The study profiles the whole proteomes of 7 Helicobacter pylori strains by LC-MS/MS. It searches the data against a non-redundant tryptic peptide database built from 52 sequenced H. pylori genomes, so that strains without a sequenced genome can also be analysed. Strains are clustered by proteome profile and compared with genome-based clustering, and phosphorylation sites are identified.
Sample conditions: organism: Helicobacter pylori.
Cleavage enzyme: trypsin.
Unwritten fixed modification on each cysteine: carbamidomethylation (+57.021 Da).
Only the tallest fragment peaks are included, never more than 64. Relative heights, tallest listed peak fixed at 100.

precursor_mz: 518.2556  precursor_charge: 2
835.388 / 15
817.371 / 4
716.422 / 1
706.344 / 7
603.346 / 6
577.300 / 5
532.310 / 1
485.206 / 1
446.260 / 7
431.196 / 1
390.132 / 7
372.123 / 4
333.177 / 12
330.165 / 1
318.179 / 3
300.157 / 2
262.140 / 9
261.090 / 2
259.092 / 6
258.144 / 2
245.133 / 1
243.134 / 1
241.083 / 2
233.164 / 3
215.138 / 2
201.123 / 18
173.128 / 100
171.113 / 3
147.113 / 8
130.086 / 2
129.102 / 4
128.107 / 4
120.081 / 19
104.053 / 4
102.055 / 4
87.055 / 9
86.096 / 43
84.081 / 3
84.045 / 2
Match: SLEEMLADK
How sure: 99%
Not ruled out: nothing close
Modifications: none | Share of listed intensity explained: 84% | Source protein: Glutamine synthetase (glnA, P94845) | Protein positions: 429-437 | Protein's organism: Helicobacter pylori | Observed mass: 1034.497 Da
What each peak is:
84.045	immonium E-H2O
84.081	immonium K-NH3
86.096	immonium L/I
102.055	immonium E
104.053	immonium M
129.102	y1-H2O
130.086	y1-NH3
147.113	y1
173.128	a2
201.123	b2
215.138	int LE-CO
241.083	int EE-H2O
243.134	int LE
245.133	int ML
259.092	int EE
261.090	int EM
262.140	y2
300.157	int LAD
330.165	b3
333.177	y3
372.123	int EEM-H2O
390.132	int EEM
431.196	int MLAD
446.260	y4
577.300	y5
706.344	y6
817.371	y7-H2O
835.388	y7